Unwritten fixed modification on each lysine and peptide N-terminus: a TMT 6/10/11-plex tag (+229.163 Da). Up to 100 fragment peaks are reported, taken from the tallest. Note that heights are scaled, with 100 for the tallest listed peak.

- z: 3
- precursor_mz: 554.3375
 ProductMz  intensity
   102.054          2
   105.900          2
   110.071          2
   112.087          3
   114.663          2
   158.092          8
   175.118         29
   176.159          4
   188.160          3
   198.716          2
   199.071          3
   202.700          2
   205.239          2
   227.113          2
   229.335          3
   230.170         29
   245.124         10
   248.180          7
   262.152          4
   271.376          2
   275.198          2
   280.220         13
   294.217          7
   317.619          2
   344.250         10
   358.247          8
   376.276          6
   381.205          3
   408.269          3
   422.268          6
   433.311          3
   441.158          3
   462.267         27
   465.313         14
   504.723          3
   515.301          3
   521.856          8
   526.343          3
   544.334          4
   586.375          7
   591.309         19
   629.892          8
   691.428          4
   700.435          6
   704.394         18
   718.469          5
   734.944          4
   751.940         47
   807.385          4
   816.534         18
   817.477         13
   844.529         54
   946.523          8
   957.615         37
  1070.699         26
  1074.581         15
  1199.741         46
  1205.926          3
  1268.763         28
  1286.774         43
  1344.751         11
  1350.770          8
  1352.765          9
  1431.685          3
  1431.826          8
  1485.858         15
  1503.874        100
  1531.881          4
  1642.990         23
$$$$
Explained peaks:
| m/z | ion |
|---|---|
| 175.118 | y(1) |
| 262.152 | y(2) |
| 462.267 | y(4) |
| 591.309 | y(5) |
| 704.394 | y(6) |
| 817.477 | y(7) |
| 946.523 | y(8) |
| 1074.581 | y(9) |
| 294.217 | b(1)++ |
| 358.247 | b(2)++ |
| 844.529 | b(3) |
| 957.615 | b(4) |
| 1070.699 | b(5) |
| 1199.741 | b(6) |
| 1286.774 | b(7) |
| 700.435 | b(8)++ |
| 158.092 | y(1)-NH3 |
| 245.124 | y(2)-NH3 |
| 1268.763 | b(7)-H2O |
| 691.428 | b(8)-H2O++ |
| 734.944 | b(9)-H2O++ |
| 816.534 | a(3) |
| 102.054 | imm. E |
| 112.087 | imm. R-NH3 |
| 230.170 | cleaved tag |
Rank 1: KQELIESISR
Match confidence: very strong
Mods: only the fixed ones
Elemental formula: C67[13C]8H131N17[15N]2O22
Mass error: -1.1 ppm
Bonds covered: 9 of 9
Observed mass: 1659.991 Da

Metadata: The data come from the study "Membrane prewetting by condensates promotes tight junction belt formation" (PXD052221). The analysed material came from Canis lupus familiaris. Cleavage enzyme: trypsin. Acquired on Orbitrap Fusion Lumos.